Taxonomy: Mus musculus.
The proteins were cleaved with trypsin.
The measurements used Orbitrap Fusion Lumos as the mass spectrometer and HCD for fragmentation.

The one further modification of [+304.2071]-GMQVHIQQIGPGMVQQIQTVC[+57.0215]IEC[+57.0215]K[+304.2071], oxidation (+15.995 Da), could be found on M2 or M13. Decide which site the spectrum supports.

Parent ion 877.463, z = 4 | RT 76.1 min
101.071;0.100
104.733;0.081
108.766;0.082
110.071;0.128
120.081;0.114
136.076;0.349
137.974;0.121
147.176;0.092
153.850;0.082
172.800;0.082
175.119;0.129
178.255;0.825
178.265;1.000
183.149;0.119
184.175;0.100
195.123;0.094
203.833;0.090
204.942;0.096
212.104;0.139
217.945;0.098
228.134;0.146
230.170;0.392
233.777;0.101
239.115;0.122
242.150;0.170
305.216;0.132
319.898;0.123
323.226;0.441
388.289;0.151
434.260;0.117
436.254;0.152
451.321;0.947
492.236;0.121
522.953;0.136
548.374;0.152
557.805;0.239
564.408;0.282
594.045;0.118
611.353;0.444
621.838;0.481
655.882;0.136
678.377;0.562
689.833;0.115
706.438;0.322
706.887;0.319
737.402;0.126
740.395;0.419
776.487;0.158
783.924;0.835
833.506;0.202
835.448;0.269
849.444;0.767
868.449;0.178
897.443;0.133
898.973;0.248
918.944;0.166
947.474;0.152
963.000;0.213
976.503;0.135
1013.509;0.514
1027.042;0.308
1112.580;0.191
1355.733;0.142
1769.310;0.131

With the modification on M2 there is a fit to b8++ at 621.838, b9++ at 678.377 and b12++ at 783.924; with it on M13 there is not. The answer is M2, corresponding to [+304.2071]-GM[+15.9949]QVHIQQIGPGMVQQIQTVC[+57.0215]IEC[+57.0215]K[+304.2071].

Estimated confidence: 99%
Ions assigned:
451.321 → y1+
611.353 → y2+
740.395 → y3+
1013.509 → y5+
1112.580 → y6+
557.805 → b7++
621.838 → b8++
678.377 → b9++
706.887 → b10++
783.924 → b12++
849.444 → b13++
898.973 → b14++
963.000 → b15++
1027.042 → b16++
212.104 → internal GPG
228.134 → internal QV
242.150 → internal IQ
101.071 → immonium Q
110.071 → immonium H
305.216 → tag ion